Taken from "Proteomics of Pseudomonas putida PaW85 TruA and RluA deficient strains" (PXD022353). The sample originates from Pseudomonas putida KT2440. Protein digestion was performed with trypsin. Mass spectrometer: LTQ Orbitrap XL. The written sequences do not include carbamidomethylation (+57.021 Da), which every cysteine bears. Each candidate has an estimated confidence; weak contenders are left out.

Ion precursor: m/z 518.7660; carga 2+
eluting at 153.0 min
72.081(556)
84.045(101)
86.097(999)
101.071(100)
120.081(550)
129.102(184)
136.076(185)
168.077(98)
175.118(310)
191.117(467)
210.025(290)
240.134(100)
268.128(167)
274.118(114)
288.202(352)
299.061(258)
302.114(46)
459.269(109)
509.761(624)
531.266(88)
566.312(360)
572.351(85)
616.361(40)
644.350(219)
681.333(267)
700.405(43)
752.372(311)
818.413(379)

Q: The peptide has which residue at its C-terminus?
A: R (arginine).

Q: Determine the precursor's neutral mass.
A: 1035.517 Da; that is (m/z − 1.00728) times 2.

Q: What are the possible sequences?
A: QGVADFMLR
Certainty: near certain, 99%

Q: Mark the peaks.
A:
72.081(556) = imm V
84.045(101) = imm Q-NH3
86.097(999) = imm L/I
101.071(100) = a1
120.081(550) = imm F
129.102(184) = unknown
136.076(185) = unknown
168.077(98) = b2-H2O
175.118(310) = y1
191.117(467) = unknown
210.025(290) = unknown
240.134(100) = unknown
268.128(167) = b3-NH3
274.118(114) = unknown
288.202(352) = y2
299.061(258) = unknown
302.114(46) = unknown
459.269(109) = unknown
509.761(624) = parent-H2O²⁺
531.266(88) = unknown
566.312(360) = y4
572.351(85) = unknown
616.361(40) = unknown
644.350(219) = unknown
681.333(267) = y5
700.405(43) = unknown
752.372(311) = y6
818.413(379) = unknown

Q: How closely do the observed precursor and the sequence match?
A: The m/z should be 518.7659 in theory, so the error is +0.3 ppm.

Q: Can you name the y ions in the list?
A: y1, y2, y4, y5 and y6.

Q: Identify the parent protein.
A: Cobalamin ABC transporter, periplasmic (PP_2418, Q88K73), residues 255 to 263.

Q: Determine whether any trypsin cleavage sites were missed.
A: No site was missed.